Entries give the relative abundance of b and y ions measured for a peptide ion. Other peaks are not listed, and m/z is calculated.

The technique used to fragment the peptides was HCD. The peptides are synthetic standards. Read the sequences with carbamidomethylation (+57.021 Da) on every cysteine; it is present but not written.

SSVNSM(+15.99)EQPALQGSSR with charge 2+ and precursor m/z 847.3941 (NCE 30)
175.071 2 b2
175.119 2 y1
262.151 3 y2
274.140 2 b3
349.183 3 y3
388.183 5 b4
406.204 23 y4
475.215 3 b5
534.263 20 y5
610.290 1 y11^2+
622.250 2 b6
647.347 11 y6
653.806 2 y12^2+
710.828 3 y13^2+
718.384 5 y7
751.293 4 b7
760.362 2 y14^2+
815.437 100 y8
879.351 7 b8
943.496 20 y9
976.404 1 b9
1047.441 1 b10
1072.538 19 y10
1160.525 2 b11
1219.574 8 y11
1288.584 2 b12
1306.606 11 y12
1345.605 1 b13
1420.649 4 y13

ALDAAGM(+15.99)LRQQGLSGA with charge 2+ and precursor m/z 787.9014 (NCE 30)
147.076 12 y2
185.128 43 b2
234.108 58 y3
300.155 100 b3
347.193 8 y4
371.193 45 b4
404.214 11 y5
442.230 21 b5
458.239 1 b9^2+
499.251 8 b6
522.269 2 b10^2+
532.273 7 y6
586.298 8 b11^2+
602.809 2 y12^2+
614.809 35 b12^2+
638.327 1 y13^2+
646.286 10 b7
660.331 4 y7
671.351 6 b13^2+
695.841 2 y14^2+
714.867 5 b14^2+
743.378 2 b15^2+
752.383 1 y15^2+
759.371 4 b8
816.432 29 y8
915.472 14 b9
929.516 21 y9
1043.530 13 b10
1076.552 9 y10
1133.573 51 y11
1171.589 20 b11
1204.610 24 y12
1228.610 15 b12
1275.647 8 y13
1341.694 15 b13
1390.674 14 y14
1428.726 1 b14

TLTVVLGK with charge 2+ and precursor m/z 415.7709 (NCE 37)
147.113 24 y1
204.134 100 y2
215.139 30 b2
258.181 1 y5^2+
316.187 3 b3
317.218 96 y3
416.287 47 y4
515.355 13 y5
616.403 31 y6
729.487 1 y7

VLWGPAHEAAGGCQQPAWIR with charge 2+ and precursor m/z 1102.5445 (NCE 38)
175.119 40 y1
213.160 13 b2
288.203 14 y2
456.261 23 b4
474.282 16 y3
624.350 5 b6
642.372 58 y5
761.409 13 b7
770.431 15 y6
790.873 17 y14^2+
826.392 4 y15^2+
874.918 11 y16^2+
890.452 13 b8
898.489 15 y7
903.429 17 y17^2+
961.489 6 b9
996.468 13 y18^2+
1032.526 4 b10
1053.010 4 y19^2+
1058.520 12 y8
1115.542 18 y9
1172.563 66 y10
1243.600 65 y11
1314.637 100 y12
1443.680 58 y13
1580.739 19 y14

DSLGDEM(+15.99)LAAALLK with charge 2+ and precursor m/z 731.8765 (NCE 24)
147.113 18 y1
203.066 19 b2
260.197 26 y2
316.150 14 b3
373.172 16 b4
373.281 23 y3
423.760 1 y8^2+
444.318 27 y4
488.199 12 b5
488.281 3 y9^2+
515.355 28 y5
545.794 3 y10^2+
574.305 12 y11^2+
586.392 34 y6
617.241 7 b6
630.847 98 y12^2+
674.363 7 y13^2+
699.476 26 y7
764.277 6 b7
846.512 28 y8
877.361 6 b8
948.398 6 b9
975.554 27 y9
1019.435 6 b10
1090.472 6 b11
1090.581 27 y10
1147.603 100 y11
1203.556 6 b12
1260.687 5 y12
1316.640 3 b13

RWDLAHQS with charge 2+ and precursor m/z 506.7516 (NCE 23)
106.050 1 y1
234.108 23 y2
321.672 1 b5^2+
343.188 1 b2
371.167 10 y3
390.201 23 b6^2+
442.204 2 y4
454.230 100 b7^2+
458.215 9 b3
555.289 5 y5
571.299 3 b4
642.336 17 b5
670.315 1 y6
779.395 40 b6
856.395 1 y7

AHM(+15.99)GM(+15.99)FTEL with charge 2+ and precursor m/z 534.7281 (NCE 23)
132.102 52 y1
209.103 8 b2
261.145 32 y2
280.601 2 b5^2+
354.136 6 b6^2+
356.139 4 b3
362.192 15 y3
404.659 55 b7^2+
413.160 2 b4
469.181 100 b8^2+
509.261 8 y4
560.196 30 b5
707.264 53 b6
808.312 74 b7
860.353 3 y7
937.354 96 b8

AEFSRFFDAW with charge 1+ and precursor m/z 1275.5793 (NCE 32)
201.087 4 b2
205.097 2 y1
348.155 5 b3
435.187 3 b4
591.289 12 b5
738.357 3 b6
885.425 3 b7
1000.452 100 b8
1071.489 5 b9
1075.500 15 y8

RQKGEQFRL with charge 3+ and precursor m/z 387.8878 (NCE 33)
132.102 7 y1
207.135 1 b3^2+
235.645 29 b4^2+
285.167 90 b2
288.203 30 y2
300.167 22 b5^2+
364.196 5 b6^2+
413.262 39 b3
435.271 100 y3
437.730 9 b7^2+
439.248 3 y7^2+
470.283 21 b4
515.781 2 b8^2+
563.330 98 y4
599.326 16 b5
692.373 30 y5
727.385 3 b6
749.394 44 y6
874.453 1 b7
877.489 4 y7
1005.548 2 y8

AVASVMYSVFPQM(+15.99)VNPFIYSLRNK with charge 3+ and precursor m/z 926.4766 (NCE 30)
147.113 18 y1
171.113 100 b2
242.150 49 b3
261.156 11 y2
329.182 50 b4
417.257 17 y3
428.250 20 b5
559.291 21 b6
617.373 22 y5
780.436 60 y6
813.427 13 y13^2+
861.953 78 y14^2+
893.520 11 y7
935.488 50 y15^2+
1028.538 16 y17^2+
1137.641 70 y9
1175.590 20 y19^2+
1251.684 41 y10
1350.753 16 y11
1722.900 11 y14

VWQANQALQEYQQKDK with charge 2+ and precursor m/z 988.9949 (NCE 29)
147.113 9 y1
262.140 32 y2
286.155 100 b2
390.235 36 y3
414.214 80 b3
485.251 34 b4
518.293 34 y4
599.294 20 b5
646.352 32 y5
689.852 2 y11^2+
727.352 22 b6
746.873 17 y12^2+
782.392 32 y13^2+
798.389 28 b7
809.415 50 y6
846.421 67 y14^2+
911.473 12 b8
915.942 6 b15^2+
938.458 54 y7
939.461 65 y15^2+
1039.532 6 b9
1066.516 68 y8
1168.575 10 b10
1179.600 75 y9
1250.638 85 y10
1331.638 4 b11
1378.696 33 y11
1459.696 4 b12
1492.739 60 y12
1563.776 65 y13
1587.755 2 b13
1691.835 19 y14